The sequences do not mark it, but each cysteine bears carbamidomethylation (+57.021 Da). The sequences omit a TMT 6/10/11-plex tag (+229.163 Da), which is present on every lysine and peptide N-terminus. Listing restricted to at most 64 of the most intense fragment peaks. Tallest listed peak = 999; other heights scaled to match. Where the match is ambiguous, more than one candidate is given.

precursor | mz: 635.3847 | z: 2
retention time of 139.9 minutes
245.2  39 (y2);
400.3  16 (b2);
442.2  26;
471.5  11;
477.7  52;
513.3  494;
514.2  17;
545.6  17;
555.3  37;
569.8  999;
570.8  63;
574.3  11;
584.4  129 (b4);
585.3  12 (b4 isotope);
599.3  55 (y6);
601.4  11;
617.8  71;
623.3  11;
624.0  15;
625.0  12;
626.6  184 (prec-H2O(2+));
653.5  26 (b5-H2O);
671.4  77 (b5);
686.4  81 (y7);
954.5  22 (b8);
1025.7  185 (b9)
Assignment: AVAISPDAALL
Match confidence: almost certain, 99%
Other contenders: -
PTMs: only the fixed ones
Elemental formula: C55[13C]4H101N12[15N]O17
Calculated mass: 1268.7543 Da
Error: +0.4 ppm
Intensity explained: 31%
Backbone bonds with an ion: 5 of 10
Source protein: Microtubule-associated protein (PAPYR_3485, A0ABQ8USV7)
Organism: Paratrimastix pyriformis
Observed mass: 1268.755 Da
Peptide ends: one end was not made by the enzyme

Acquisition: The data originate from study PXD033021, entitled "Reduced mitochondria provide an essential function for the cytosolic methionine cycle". Material from Paratrimastix pyriformis was analysed. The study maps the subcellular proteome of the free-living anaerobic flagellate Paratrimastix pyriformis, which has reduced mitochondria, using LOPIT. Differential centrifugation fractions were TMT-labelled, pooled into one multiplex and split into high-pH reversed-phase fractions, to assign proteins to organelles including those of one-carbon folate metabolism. Sample details: material: cells; tmt channels: differential centrifugation subcellular fractions (LOPIT). Digestion protease: trypsin. Mass spectrometer: Orbitrap Fusion. Fragmentation method: CID. Fragments were measured at unit resolution, so match them within 0.5 m/z.